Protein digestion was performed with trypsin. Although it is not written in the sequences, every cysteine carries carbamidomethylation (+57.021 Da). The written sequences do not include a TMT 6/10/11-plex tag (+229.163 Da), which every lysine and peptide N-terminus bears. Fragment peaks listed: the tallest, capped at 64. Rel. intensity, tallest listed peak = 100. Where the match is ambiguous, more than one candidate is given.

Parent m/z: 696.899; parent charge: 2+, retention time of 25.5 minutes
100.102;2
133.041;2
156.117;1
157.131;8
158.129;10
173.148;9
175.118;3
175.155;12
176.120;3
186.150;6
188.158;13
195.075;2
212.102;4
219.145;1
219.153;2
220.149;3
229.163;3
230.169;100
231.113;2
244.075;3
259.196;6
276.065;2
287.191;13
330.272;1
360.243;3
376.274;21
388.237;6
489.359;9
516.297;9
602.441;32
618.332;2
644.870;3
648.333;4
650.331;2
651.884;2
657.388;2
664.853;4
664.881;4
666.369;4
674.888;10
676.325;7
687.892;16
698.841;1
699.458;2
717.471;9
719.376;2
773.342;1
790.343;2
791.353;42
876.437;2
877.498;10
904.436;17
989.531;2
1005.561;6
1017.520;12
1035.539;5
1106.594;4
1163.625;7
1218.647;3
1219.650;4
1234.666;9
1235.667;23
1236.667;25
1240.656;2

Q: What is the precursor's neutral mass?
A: 1391.783 Da = 2 × (m/z − 1.00728).

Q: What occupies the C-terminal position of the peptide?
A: Residue: lysine (K).

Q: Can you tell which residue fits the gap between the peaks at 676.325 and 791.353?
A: The match is aspartate (D): gap 115.028, residue mass 115.027.

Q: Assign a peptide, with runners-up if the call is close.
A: GTQCDLIK
Assignment confidence: firm, 99%

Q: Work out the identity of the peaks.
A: 133.041 [C(cam) immonium] | 230.169 [cleaved tag] | 259.196 [a1] | 276.065 [internal-CD] | 287.191 [b1] | 360.243 [a2] | 376.274 [y1] | 388.237 [b2] | 489.359 [y2] | 516.297 [b3] | 602.441 [y3] | 648.333 [a4] | 676.325 [b4] | 687.892 [precursor-H2O^2] | 699.458 [y4-H2O] | 717.471 [y4] | 773.342 [b5-H2O] | 791.353 [b5] | 876.437 [a6] | 877.498 [y5] | 904.436 [b6] | 989.531 [a7] | 1005.561 [y6] | 1017.520 [b7] | 1106.594 [y7]

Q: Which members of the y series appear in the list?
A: y1, y2, y3, y4, y5, y6 and y7.